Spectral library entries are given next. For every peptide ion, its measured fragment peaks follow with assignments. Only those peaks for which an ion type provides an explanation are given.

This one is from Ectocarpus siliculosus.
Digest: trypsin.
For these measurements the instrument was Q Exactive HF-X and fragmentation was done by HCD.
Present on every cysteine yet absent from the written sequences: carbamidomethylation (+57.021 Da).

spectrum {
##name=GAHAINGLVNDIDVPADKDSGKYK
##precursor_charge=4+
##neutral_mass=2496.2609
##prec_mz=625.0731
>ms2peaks
(266.1245 111) (b3),(284.1255 104) (PAD internal),(310.1771 117) (y2),(329.1458 99) (VND internal),(337.1613 203) (b4)
(343.1611 128) (NDI internal),(344.1443 207) (DID internal),(450.2453 161) (b5),(458.1869 317) (NDID internal),(554.7858 800) (y10++)
(564.2903 102) (b6),(582.3278 129) (y5),(604.3184 297) (y11++),(621.3033 907) (b7),(661.8324 262) (y12++)
(697.3489 109) (y6),(716.3740 83) (b8-H2O),(717.3700 163) (b8-NH3),(718.3770 231) (y13++),(734.3964 918) (b8)
(775.8864 204) (y14++),(824.3934 110) (y15-NH3++),(825.4421 128) (y7),(832.9117 354) (y15++),(882.4337 140) (y16++)
(940.4637 86) (y8),(1011.5043 85) (y9),(1108.5631 999) (y10),(1322.6669 110) (y12)
}
Conf.: 99%

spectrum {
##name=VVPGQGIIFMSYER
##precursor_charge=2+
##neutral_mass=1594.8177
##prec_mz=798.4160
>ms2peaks
(120.0812 210) (immonium F),(127.0870 63) (PG-CO internal),(136.0759 203) (immonium Y),(143.1180 34) (GI-CO internal),(155.0818 223) (PG internal)
(158.0923 32) (y1-NH3),(171.1134 27) (GI internal),(171.1496 450) (a2),(175.1194 274) (y1),(186.0879 98) (GQ internal)
(199.1446 143) (b2),(219.0802 58) (MS internal),(243.1090 44) (GQG internal),(283.1407 663) (PGQ internal),(299.1725 81) (QGI internal)
(304.1618 32) (y2),(340.1618 418) (PGQG internal),(356.1930 31) (GQGI internal),(453.2460 395) (PGQGI internal),(467.2276 70) (y3)
(554.2573 210) (y4),(566.3311 149) (PGQGII internal),(613.3111 74) (y10-H2O++),(622.3165 33) (y10++),(685.2957 266) (y5)
(690.3433 110) (y12-H2O++),(690.8387 230) (y12-NH3++),(699.3486 999) (y12++),(832.3657 723) (y6),(945.4504 979) (y7)
(1058.5321 180) (y8),(1115.5564 550) (y9),(1226.5880 40) (y10-NH3),(1243.6085 92) (y10),(1300.6392 284) (y11)
(1397.6899 378) (y12)
}
Conf.: 99%

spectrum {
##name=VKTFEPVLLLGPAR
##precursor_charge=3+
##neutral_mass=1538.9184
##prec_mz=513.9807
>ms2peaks
(120.0812 122) (immonium F),(172.1080 42) (y3++),(175.1192 214) (y1),(226.1186 23) (GPA internal),(228.1721 29) (b2)
(257.1611 37) (y5++),(310.2121 56) (PVL internal),(326.1803 44) (y3-NH3),(343.2087 215) (y3),(351.6948 127) (b6++)
(378.1684 42) (TFE internal),(383.2043 89) (y4-NH3),(400.2304 999) (y4),(457.7727 29) (b8++),(496.2908 39) (y5-NH3)
(506.2581 26) (KTFE internal),(605.3289 89) (b5),(626.3987 313) (y6),(702.3799 59) (b6),(739.4826 191) (y7)
(783.4335 23) (b7-H2O),(801.4503 211) (b7),(886.5352 24) (a8),(896.5162 23) (b8-H2O),(914.5356 255) (b8)
(1027.6223 95) (b9)
}
Conf.: 99%